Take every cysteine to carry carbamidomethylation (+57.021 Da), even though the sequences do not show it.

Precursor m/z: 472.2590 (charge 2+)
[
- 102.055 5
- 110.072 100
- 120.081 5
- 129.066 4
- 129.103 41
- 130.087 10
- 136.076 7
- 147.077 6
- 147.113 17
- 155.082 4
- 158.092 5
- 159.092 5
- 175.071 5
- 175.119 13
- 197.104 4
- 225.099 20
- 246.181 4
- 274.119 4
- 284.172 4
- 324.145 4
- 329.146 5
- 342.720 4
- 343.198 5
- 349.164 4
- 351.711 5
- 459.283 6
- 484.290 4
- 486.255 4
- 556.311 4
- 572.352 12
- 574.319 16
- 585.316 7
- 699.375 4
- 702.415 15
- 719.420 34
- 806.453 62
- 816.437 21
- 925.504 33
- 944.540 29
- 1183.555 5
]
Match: HSFLQVGR [0.99]
Modified residues: none | Chemical formula: C42H66N14O11 | Bonds covered: 4 of 7 | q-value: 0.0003 | Organism: Trypanosoma brucei | Neutral mass: 942.503 Da | Order taken from the database: L4-G7
Interpreted peaks:
[
- 102.055 5 none
- 110.072 100 immonium H
- 120.081 5 immonium F
- 129.066 4 none
- 129.103 41 none
- 130.087 10 none
- 136.076 7 none
- 147.077 6 none
- 147.113 17 none
- 155.082 4 none
- 158.092 5 y(1)-NH3
- 159.092 5 none
- 175.071 5 none
- 175.119 13 y(1)
- 197.104 4 a(2)
- 225.099 20 b(2)
- 246.181 4 none
- 274.119 4 none
- 284.172 4 none
- 324.145 4 none
- 329.146 5 none
- 342.720 4 none
- 343.198 5 none
- 349.164 4 none
- 351.711 5 none
- 459.283 6 none
- 484.290 4 none
- 486.255 4 none
- 556.311 4 none
- 572.352 12 y(5)
- 574.319 16 none
- 585.316 7 none
- 699.375 4 none
- 702.415 15 none
- 719.420 34 y(6)
- 806.453 62 y(7)
- 816.437 21 none
- 925.504 33 none
- 944.540 29 none
- 1183.555 5 none
]

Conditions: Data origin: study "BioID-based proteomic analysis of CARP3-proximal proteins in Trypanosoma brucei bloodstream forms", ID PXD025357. The sample was taken from Trypanosoma brucei. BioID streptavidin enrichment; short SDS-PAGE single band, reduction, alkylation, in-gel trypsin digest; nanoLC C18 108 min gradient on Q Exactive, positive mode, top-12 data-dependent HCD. The digesting enzyme was trypsin. The data come from Q Exactive. Processing: isotope clusters collapsed and converted to charge 1; other peaks left as measured.